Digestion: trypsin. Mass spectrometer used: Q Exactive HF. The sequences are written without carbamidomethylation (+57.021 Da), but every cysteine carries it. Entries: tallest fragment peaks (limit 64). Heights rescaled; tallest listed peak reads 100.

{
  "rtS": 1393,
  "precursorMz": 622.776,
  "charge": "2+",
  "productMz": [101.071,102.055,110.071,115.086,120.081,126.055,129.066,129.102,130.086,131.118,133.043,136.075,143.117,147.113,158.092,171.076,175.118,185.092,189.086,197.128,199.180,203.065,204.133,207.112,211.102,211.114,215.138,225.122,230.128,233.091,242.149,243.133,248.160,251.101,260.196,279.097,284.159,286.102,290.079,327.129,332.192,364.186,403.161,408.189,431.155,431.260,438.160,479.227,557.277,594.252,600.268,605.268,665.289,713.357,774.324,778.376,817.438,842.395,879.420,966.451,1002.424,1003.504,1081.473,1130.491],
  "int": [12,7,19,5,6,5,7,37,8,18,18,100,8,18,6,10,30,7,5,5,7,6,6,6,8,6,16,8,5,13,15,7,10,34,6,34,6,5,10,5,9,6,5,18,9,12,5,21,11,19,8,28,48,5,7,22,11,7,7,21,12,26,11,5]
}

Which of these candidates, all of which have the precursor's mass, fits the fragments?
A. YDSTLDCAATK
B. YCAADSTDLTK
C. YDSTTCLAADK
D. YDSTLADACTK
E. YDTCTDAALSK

D
Compare the matched b and y ions: 8 for A, 3 for B, 6 for C, 11 for D and 4 for E.

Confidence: 99%
Ions assigned: Imm-Y 136.075; y6 665.289; y1-H2O 129.102; a2 251.101; b2 279.097; y7 778.376; y9 966.451; y4 479.227; y5 594.252; y1 147.113; y3 408.189; Imm-C(cam) 133.043; internal TL 215.138; y10 1081.473; y2 248.160; internal ST-H2O 171.076; y1-NH3 130.086; y8 879.420; internal DS 203.065; internal TL-H2O 197.128; internal ST 189.086